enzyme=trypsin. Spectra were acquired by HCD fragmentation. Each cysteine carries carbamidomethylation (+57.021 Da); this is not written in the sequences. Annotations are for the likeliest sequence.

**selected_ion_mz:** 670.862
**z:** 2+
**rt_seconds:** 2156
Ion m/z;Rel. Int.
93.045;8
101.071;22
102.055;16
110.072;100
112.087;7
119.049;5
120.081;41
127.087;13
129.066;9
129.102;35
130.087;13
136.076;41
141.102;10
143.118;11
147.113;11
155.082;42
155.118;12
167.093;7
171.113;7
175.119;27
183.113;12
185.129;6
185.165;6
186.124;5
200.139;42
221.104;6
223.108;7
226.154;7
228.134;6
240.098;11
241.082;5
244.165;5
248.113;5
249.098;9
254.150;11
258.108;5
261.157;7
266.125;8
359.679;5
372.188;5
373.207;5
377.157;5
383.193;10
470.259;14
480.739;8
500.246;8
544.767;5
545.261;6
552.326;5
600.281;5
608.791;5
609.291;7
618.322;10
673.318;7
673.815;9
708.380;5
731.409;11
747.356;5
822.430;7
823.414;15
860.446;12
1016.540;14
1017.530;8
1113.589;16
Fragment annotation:
102.055  imm. E
112.087  imm. R-NH3
175.119  y1
200.139  a2
228.134  b2
500.246  y4-NH3
618.322  y5
731.409  y6
860.446  y7
1016.540  y9
1113.589  y10
Suggested sequence: NIPGVEITNVER
Match confidence: 99%
Bond coverage: 6 of 11; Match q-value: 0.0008